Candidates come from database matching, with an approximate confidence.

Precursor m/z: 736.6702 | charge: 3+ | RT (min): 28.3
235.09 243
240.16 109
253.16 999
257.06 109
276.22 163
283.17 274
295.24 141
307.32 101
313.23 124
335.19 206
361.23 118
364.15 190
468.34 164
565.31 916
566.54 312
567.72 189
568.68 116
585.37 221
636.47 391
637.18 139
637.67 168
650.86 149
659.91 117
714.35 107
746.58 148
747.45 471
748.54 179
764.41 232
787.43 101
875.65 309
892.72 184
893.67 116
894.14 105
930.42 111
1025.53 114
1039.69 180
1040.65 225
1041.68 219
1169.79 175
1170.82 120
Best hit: GNYAQNHQQQFQQAPSQPH [very high]
Calculated mass: 2206.9893 Da | Precursor error: -0.2 ppm | Cleavages seen: 8 of 18 | Neutral mass: 2206.989 Da | Order not fixed by the main ion series: G1-Y3, A4-Q10, S16-Q17, P18-H19
Ion assignments:
235.09 243 y4^2 or y2-18
240.16 109 ?
253.16 999 y2
257.06 109 ?
276.22 163 ?
283.17 274 y5^2
295.24 141 ?
307.32 101 a3
313.23 124 ?
335.19 206 b3
361.23 118 ?
364.15 190 ?
468.34 164 y4
565.31 916 y5
566.54 312 ?
567.72 189 ?
568.68 116 ?
585.37 221 b10^2
636.47 391 y6
637.18 139 ?
637.67 168 ?
650.86 149 ?
659.91 117 ?
714.35 107 ?
746.58 148 y7-18
747.45 471 y7-17
748.54 179 y7-17 iso1
764.41 232 y7
787.43 101 ?
875.65 309 ?
892.72 184 y8
893.67 116 y8 iso1
894.14 105 ?
930.42 111 ?
1025.53 114 ?
1039.69 180 y9
1040.65 225 ?
1041.68 219 ?
1169.79 175 b10
1170.82 120 b10 iso1

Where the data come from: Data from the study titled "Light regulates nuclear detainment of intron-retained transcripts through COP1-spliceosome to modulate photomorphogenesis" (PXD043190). Sample from Arabidopsis thaliana. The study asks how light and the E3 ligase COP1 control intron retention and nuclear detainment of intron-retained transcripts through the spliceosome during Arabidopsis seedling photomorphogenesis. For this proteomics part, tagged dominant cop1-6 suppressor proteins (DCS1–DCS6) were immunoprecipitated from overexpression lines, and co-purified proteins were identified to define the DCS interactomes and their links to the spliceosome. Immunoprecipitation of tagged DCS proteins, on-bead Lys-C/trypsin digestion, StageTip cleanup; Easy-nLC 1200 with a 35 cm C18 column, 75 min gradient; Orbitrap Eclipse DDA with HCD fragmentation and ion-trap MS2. Proteins were subjected to digestion with trypsin. Fragmentation: HCD. MS2 resolution: low (0.5 m/z tolerance).